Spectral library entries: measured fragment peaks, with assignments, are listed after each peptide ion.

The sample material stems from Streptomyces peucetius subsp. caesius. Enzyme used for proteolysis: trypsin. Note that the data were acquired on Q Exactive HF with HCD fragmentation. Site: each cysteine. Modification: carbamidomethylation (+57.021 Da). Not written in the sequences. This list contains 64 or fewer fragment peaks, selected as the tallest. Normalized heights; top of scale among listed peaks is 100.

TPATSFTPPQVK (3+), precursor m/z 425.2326
```text
704.347 / 14%
649.356 / 33%
647.325 / 5%
622.309 / 11%
621.304 / 7%
587.280 / 8% b6-H2O
576.290 / 9%
568.346 / 42% y5
552.306 / 7%
475.255 / 5%
471.294 / 32% y4
458.225 / 7% b5
440.217 / 8% b5-H2O
439.230 / 18%
423.261 / 11%
390.167 / 22%
386.240 / 6%
357.216 / 4% y3-NH3
352.678 / 19%
349.642 / 8%
338.615 / 6%
328.674 / 4%
325.183 / 32%
324.168 / 6%
323.171 / 9% int PPQ
315.161 / 4%
296.125 / 7%
288.648 / 22%
284.677 / 11% y5 2+
279.643 / 12%
276.166 / 20% y5-NH3 2+
270.145 / 13% b3
260.197 / 6%
252.134 / 10% b3-H2O
249.160 / 5%
246.181 / 7% y2
227.175 / 5%
227.103 / 23%
226.119 / 25%
207.112 / 8%
205.098 / 13%
201.123 / 11%
199.181 / 14%
199.108 / 19% b2
183.126 / 6%
181.097 / 5% b2-H2O
177.103 / 5%
175.119 / 26%
173.129 / 100%
171.113 / 10% a2
169.098 / 12%
158.092 / 4%
157.134 / 6%
147.113 / 19% y1
143.118 / 4%
141.103 / 7%
136.076 / 10%
130.087 / 12% y1-NH3
129.103 / 32% y1-H2O
128.107 / 4%
120.081 / 85% Imm-F
115.087 / 9%
112.087 / 9%
110.072 / 18%
```
Match confidence: secure, 99%

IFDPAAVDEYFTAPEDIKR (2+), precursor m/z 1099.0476
```text
1937.923 / 7%
1823.900 / 5%
1821.937 / 19%
1725.840 / 15% y15 isotope
1724.834 / 10% y15
1653.812 / 26% y14
1582.780 / 50% y13
1564.762 / 6% y13-H2O
1483.706 / 100% y12
1466.683 / 8% y12-NH3
1427.653 / 7%
1368.679 / 41% y11
1350.657 / 10% y11-H2O
1241.615 / 11%
1239.640 / 49% y10
1078.566 / 7%
1076.573 / 70% y9
958.445 / 8% b9
929.505 / 56% y8
911.454 / 23% y16 2+
902.447 / 5% y16-H2O 2+
893.409 / 6%
828.458 / 53% y7
757.421 / 94% y6
756.430 / 8%
746.326 / 9%
740.399 / 6% y6-NH3
714.383 / 24% b7
619.303 / 6%
615.316 / 27% b6
601.298 / 12%
583.275 / 10% int PAAVDE
569.252 / 6%
544.274 / 9% b5
531.328 / 18% y4
502.226 / 18%
455.225 / 11% b4-H2O
454.229 / 43% int PAAVD
452.287 / 6%
436.217 / 6%
431.193 / 7% int FDPA
416.299 / 41% y3
408.222 / 7%
408.140 / 8% int DEY
402.206 / 8%
376.185 / 30% b3
375.150 / 6%
355.161 / 35% int DPAA
353.217 / 10%
339.203 / 38% int PAAV
325.224 / 7%
311.207 / 27%
303.213 / 7% y2
284.125 / 30% int DPA
266.114 / 5%
261.158 / 11% b2
245.077 / 7% int DE
240.134 / 71% int PAA
233.165 / 19% a2
215.102 / 8% int VD
213.087 / 10% int DP
175.119 / 42% y1
169.133 / 6%
169.097 / 42% int PA
```
Match confidence: secure, 99%